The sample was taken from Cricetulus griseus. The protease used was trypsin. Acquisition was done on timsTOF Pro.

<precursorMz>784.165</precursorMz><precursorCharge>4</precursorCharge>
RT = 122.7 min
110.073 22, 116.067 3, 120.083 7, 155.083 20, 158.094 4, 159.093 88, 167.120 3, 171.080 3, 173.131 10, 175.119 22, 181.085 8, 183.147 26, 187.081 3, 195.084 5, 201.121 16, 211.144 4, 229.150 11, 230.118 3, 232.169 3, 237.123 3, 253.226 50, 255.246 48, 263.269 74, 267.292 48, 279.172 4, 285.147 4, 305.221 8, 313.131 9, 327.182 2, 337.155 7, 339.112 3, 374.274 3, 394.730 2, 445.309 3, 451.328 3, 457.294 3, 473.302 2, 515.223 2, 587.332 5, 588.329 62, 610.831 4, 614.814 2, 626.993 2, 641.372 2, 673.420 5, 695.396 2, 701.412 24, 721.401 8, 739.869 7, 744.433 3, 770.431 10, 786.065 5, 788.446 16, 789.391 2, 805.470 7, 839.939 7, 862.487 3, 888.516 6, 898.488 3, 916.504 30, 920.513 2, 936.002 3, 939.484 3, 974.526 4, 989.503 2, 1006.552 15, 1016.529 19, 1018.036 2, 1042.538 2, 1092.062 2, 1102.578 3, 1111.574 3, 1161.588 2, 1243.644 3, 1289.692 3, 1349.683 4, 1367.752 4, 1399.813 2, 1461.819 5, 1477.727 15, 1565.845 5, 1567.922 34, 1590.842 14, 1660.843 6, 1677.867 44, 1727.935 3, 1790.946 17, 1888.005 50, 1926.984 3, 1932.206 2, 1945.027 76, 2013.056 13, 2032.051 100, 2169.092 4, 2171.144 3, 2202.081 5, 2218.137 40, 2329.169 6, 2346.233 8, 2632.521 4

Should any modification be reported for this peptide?
Yep: a TMTpro tag on the N-terminus.

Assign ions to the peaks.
[(175.12, "y1 +R"), (721.40, "y6"), (1006.55, "y8 +ER"), (610.83, "y10 2+ +VD"), (1349.68, "y11 +E"), (1477.73, "y12 +Q"), (1590.84, "y13 +L"), (1677.87, "y14 +S"), (1790.95, "y15 +L"), (1888.01, "y16 +P"), (1945.03, "y17 +G"), (2032.05, "y18 +S"), (1016.53, "y18 2+"), (2218.14, "y19 +W"), (473.30, "b2 +[+304.2071]-PA"), (588.33, "b3 +D"), (701.41, "b4 +I"), (788.45, "b5 +S"), (916.50, "b6 +Q"), (1102.58, "b7 +W"), (2013.06, "b16"), (158.09, "y1-NH3"), (1660.84, "y14-NH3"), (936.00, "y16-NH3 2+"), (1926.98, "y17-H2O"), (2329.17, "y20-NH3"), (770.43, "b5-H2O"), (898.49, "b6-H2O"), (374.27, "a1"), (445.31, "a2"), (673.42, "a4"), (155.08, "internal-GP"), (183.15, "internal-PL-CO"), (201.12, "internal-IS"), (211.14, "internal-PL"), (110.07, "Imm-H"), (159.09, "Imm-W")]

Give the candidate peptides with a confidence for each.
[+304.2071]-PADISQWSGPLSLQEVDERPQHALR, probability 99%